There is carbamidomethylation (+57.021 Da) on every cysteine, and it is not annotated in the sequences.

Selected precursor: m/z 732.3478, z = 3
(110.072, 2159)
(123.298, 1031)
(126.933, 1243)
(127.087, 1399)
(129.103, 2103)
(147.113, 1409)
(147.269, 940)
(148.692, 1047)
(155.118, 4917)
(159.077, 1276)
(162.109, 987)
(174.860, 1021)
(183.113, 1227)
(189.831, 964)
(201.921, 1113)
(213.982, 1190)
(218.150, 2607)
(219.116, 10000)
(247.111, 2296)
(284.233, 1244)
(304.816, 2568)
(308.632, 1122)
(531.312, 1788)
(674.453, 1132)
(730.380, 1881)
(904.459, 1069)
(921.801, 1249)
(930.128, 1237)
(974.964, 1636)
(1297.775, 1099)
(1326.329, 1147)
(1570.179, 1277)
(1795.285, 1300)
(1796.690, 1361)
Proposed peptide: M[Oxidation]VGTTDDPIDSLEHHAEIAK
Chance of being right: 90%
Competing matches: nothing close
Precursor mass error: +0.2 ppm | Matched intensity: 45% | Backbone bonds with an ion: 5 of 19 | Order taken from the database: M1-V2, G3-D7, P8-H15, A16-I18
Peak annotations: [(110.07, "Imm-H"), (129.10, "y1-18"), (147.11, "y1"), (183.11, "b2-64"), (218.15, "y2"), (219.12, "a2"), (247.11, "b2"), (531.31, "y5"), (730.38, "y13(2+)"), (974.96, "y18(2+)")]

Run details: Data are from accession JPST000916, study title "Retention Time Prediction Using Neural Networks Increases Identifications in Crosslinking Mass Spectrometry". Derived from Escherichia coli. Sample conditions: strain: K-12 BW25113; material: cell lysate (soluble high molecular weight proteome); treatment: crosslinked with disuccinimidyl suberate; extract: SEC fractions pooled, SCX and hSAX fractionation; fraction: SCX 18, hSAX 10. For digestion, trypsin was used. Instrument = Q Exactive.